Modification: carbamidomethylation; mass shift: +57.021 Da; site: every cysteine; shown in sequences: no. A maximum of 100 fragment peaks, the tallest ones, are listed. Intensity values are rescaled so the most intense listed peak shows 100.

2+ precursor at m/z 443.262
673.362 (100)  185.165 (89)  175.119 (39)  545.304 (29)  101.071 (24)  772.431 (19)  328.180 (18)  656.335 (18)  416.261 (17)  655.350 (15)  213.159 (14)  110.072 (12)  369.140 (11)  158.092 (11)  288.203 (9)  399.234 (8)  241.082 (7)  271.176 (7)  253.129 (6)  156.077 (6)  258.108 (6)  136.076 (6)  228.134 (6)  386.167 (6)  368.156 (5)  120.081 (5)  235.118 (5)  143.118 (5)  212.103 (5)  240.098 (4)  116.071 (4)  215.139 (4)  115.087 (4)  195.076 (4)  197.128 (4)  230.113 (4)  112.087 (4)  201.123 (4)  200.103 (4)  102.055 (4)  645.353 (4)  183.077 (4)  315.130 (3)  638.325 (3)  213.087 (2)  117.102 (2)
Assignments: {"y1": 175.119, "y2": 288.203, "y3": 416.261, "y4": 545.304, "y5": 673.362, "y6": 772.431, "b2": 213.159, "y1-NH3": 158.092, "y2-NH3": 271.176, "y3-NH3": 399.234, "y5-H2O": 655.350, "y5-NH3": 656.335, "y5-H2O++": 328.180, "a2": 185.165, "int(VQ)": 228.134, "int(QE-CO)": 230.113, "int(QE-H2O)": 240.098, "int(QE)": 258.108, "int(QEQ-H2O)": 368.156, "int(QEQ)": 386.167, "Q immonium": 101.071, "E immonium": 102.055, "R-NH3 immonium": 112.087}
Proposed peptide: LVQEQLR [0.99]
Modified residues: none; Elemental formula: C38H68N12O12; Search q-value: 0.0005; Stretches of unproven order: none

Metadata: The sample was obtained from Synechococcus elongatus PCC 7942 = FACHB-805. The sample: strain: PCC 7942; material: isolated thylakoid membranes; genotype: wild type; medium: BG11; treatment: growth light (40 µmol photons m-2 s-1); time: 14 days. The protease used was trypsin. The spectra were recorded on Q Exactive.